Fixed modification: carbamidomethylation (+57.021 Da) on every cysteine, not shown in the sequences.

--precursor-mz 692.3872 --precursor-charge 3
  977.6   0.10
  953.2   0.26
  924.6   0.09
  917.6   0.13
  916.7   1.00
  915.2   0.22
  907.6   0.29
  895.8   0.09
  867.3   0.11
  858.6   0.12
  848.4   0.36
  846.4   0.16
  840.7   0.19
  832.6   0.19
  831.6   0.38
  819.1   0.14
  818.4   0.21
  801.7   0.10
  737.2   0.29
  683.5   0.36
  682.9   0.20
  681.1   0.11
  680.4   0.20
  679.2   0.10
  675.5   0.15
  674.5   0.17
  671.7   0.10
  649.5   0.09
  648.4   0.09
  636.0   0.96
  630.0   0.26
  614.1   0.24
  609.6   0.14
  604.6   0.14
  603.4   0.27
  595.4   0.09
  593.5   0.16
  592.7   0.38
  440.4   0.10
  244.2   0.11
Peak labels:
244.2,y2
440.4,y4
603.4,y5
831.6,y7
848.4,y15++
953.2,y17++
636.0,y17+++
680.4,b13++
737.2,b14++
818.4,b15++
867.3,b16++
916.7,b17++
614.1,b12-H2O++
907.6,b17-H2O++
604.6,y5 13C
832.6,y7 13C
Peptide call: GIPIKDGSYLTVDLYPVPK
Est. probability: 99%
Mods: none; Chemical formula: C98H155N21O28; Calculated monoisotopic mass: 2074.1350 Da; Error: +2.3 ppm; Intensity explained: 58%; Measured neutral mass: 2074.140 Da; Order not fixed by the main ion series: G1-I2, P3-I4, K5-V12, P18-K19

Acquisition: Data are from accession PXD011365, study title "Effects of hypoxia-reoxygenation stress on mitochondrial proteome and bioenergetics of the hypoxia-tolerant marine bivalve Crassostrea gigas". Species sampled: Magallana gigas. Experimental condition: material: gill mitochondria; extract: phosphoprotein-enriched mitochondrial proteins. Digestion protease: trypsin. Fragment m/z values are accurate only to about 0.5.